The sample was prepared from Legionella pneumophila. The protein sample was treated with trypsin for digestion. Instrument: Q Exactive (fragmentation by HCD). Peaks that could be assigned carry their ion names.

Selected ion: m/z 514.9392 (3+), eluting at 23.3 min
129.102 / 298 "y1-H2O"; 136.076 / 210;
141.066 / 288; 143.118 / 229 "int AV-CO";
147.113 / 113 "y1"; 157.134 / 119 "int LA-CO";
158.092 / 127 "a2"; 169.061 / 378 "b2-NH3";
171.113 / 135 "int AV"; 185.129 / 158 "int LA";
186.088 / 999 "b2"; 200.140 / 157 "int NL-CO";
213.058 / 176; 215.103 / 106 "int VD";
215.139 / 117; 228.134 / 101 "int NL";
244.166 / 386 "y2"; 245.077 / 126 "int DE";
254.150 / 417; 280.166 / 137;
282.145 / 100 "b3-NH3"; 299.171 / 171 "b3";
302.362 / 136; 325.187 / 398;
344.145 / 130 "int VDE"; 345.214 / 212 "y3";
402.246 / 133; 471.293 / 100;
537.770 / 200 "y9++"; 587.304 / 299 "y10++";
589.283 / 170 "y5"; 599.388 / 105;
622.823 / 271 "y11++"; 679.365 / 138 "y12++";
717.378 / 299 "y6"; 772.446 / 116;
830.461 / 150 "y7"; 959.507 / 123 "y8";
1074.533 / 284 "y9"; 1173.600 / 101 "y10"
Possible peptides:
- ANLAVDEIKEDTPK (prob. 0.99)
Mods: none
Monoisotopic mass: 1541.7937 Da
Precursor mass error: +1.3 ppm
Explained intensity: 72%
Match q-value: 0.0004
Measured neutral mass: 1541.796 Da